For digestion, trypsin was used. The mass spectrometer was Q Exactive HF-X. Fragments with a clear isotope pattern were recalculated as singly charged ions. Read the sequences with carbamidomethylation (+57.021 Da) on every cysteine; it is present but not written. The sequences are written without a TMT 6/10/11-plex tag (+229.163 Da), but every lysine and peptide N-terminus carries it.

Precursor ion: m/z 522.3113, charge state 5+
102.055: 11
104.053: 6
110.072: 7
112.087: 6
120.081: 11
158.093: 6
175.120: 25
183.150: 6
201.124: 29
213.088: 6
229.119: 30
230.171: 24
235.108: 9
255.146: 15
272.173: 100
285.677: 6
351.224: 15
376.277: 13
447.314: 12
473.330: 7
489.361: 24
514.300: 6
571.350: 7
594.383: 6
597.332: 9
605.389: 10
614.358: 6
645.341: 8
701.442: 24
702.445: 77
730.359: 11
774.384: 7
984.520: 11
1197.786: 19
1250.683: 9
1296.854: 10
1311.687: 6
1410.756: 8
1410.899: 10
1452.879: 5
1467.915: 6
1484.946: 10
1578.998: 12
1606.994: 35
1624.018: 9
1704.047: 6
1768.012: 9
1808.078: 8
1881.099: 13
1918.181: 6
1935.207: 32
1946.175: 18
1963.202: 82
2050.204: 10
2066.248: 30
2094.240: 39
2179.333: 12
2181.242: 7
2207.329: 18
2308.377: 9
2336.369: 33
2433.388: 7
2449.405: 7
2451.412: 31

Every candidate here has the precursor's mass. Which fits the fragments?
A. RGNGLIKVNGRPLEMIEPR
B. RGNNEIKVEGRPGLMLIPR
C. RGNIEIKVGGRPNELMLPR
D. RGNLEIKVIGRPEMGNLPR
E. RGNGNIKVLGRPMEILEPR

Chosen: A (RGNGLIKVNGRPLEMIEPR). Matches (b and y ions) = 20 for A, 4 for B, 4 for C, 4 for D and 12 for E.

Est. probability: 99%
Peaks accounted for: y2 at 272.173, b14 at 1963.202, b15 at 2094.240, b11-NH3 at 1606.994, b17 at 2336.369, a14 at 1935.207, a15 at 2066.248, y1 at 175.120, whole tag at 230.171, b7 at 1197.786, b16 at 2207.329, b14-NH3 at 1946.175, y2-NH3 at 255.146, y14 at 1881.099, a16 at 2179.333, y8 at 984.520, imm(E) at 102.055, b8 at 1296.854, b9 at 1410.899, y13 at 1768.012, b11 at 1624.018, b4-NH3 at 597.332, a17 at 2308.377, y12 at 1410.756, y5 at 645.341, y6 at 774.384, b10 at 1467.915, y4 at 514.300, b12-NH3 at 1704.047, y11 at 1311.687, imm(M) at 104.053, b4 at 614.358, imm(R-NH3) at 112.087, y1-NH3 at 158.093